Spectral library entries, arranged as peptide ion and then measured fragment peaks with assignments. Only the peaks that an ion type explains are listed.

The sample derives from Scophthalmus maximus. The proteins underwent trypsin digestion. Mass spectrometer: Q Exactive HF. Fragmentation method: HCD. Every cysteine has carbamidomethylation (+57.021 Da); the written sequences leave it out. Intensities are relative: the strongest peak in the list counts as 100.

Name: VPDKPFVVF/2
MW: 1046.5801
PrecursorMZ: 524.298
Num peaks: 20
120.081 88 immonium F
166.087 67 y1
167.092 14 y1+i
169.134 22 a2
197.129 20 b2
265.154 26 y2
341.182 11 internal PDK
342.691 16 b6^2
344.197 18 internal PFV
392.223 21 b7^2
440.254 11 b4
443.263 11 internal PFVV
474.764 40 y8^2
519.297 9 b5-H2O
608.341 14 y5
684.368 61 b6
783.437 100 b7
851.475 13 y7
882.514 17 b8
948.519 23 y8
Probability: 0.98